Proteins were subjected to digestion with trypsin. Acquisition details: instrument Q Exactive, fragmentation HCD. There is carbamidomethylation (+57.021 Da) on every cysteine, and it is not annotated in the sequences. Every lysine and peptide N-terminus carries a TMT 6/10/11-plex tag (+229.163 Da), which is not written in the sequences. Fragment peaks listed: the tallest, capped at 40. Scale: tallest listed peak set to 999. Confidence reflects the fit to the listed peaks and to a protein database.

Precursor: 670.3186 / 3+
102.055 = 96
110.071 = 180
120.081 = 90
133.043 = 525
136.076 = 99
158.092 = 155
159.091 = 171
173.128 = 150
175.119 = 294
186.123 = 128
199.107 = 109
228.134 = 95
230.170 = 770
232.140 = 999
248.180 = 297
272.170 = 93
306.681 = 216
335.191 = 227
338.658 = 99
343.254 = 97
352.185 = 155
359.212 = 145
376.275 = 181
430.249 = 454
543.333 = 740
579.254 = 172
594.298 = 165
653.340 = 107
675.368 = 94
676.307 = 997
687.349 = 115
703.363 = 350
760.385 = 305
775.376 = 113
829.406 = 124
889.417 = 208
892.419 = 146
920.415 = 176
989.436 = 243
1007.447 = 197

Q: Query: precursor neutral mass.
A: Result 2007.934 Da; calc: (m/z − 1.00728) × 3.

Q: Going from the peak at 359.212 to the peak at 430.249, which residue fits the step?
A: Spacing 71.037 -> alanine (A), residue mass 71.037.

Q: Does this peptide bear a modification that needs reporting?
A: None to report.

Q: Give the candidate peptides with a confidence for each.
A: {"EALCGCSLNVPTMDGR": "almost certain"}

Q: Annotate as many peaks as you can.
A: 102.055 = immonium E; 133.043 = immonium C(cam); 158.092 = y(1)-17; 175.119 = y(1); 199.107 = int(PT); 228.134 = int(LN); 230.170 = whole tag; 232.140 = y(2); 338.658 = y(6)(2+); 359.212 = b(1); 430.249 = b(2); 543.333 = b(3); 579.254 = y(5); 675.368 = a(4); 676.307 = y(6); 703.363 = b(4); 760.385 = b(5); 775.376 = y(7); 889.417 = y(8); 892.419 = a(6); 920.415 = b(6); 989.436 = b(7)-18; 1007.447 = b(7)

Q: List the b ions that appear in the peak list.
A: b1, b2, b3, b4, b5, b6 and b7.